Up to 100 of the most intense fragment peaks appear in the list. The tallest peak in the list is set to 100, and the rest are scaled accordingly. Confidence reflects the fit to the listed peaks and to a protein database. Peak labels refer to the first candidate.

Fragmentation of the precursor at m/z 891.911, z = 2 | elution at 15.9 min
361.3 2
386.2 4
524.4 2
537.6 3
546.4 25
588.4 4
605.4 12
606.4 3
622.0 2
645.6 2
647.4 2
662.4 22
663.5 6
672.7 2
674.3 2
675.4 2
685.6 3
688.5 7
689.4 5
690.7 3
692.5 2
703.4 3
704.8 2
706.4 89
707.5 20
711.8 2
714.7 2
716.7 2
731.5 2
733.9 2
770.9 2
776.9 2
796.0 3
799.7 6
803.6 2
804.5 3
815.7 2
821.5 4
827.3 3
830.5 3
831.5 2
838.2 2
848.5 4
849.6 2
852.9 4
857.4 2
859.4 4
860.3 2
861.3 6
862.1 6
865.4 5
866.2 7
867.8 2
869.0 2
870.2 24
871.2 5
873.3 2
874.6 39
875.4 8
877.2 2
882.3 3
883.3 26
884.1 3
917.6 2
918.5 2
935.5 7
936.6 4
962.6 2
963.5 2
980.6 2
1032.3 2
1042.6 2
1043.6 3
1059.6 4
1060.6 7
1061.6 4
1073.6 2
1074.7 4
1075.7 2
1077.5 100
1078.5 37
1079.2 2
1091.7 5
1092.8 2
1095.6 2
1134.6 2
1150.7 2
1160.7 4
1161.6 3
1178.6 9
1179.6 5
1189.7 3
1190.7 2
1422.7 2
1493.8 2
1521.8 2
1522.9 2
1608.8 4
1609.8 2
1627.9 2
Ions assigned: 1077.5 b10, 706.4 y6, 1078.5 b10 M+1, 883.3 parent-H2O^2+, 546.4 y9^2+, 707.5 y6 M+1, 605.4 y5, 1178.6 b11, 688.5 y6-H2O, 935.5 y8, 1179.6 b11 M+1, 1091.7 y9, 936.6 y8 M+1, 588.4 y5-NH3, 848.5 b8, 1608.8 b15, 1059.6 b10-H2O, 821.5 y7, 1074.7 y9-NH3, 386.2 a5, 804.5 y7-NH3, 830.5 b8-H2O, 606.4 y5 M+1, 685.6 y11^2+, 1189.7 y10-NH3, 1092.8 y9 M+1, 692.5 b7, 1073.6 y9-H2O, 675.4 b7-NH3, 1522.9 y13-H2O, 849.6 b8 M+1, 361.3 y3, 1521.8 b14, 1609.8 b15 M+1, 1422.7 b13, 1075.7 y9-NH3 M+1, 1190.7 y10-NH3 M+1
What it could be:
- GQGGNYDRNDTPFVSR, probability 0.99
Calculated monoisotopic mass: 1781.8081 Da
Matched intensity: 62%
Order taken from the database: G1-N5, Y6-D7, P12-F13

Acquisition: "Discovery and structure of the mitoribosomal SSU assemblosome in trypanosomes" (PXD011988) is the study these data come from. The sample was obtained from Trypanosoma brucei brucei TREU927. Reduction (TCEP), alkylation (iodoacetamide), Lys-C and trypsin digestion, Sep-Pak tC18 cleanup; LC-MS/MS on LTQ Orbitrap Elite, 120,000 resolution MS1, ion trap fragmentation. Sample conditions: strain: TREU927; material: affinity-purified mitoribosomal small subunit assembly intermediate. Peptides were generated by digestion with trypsin. The spectra were recorded on LTQ Orbitrap Elite. Fragment masses are of low resolution, good to about 0.5 m/z.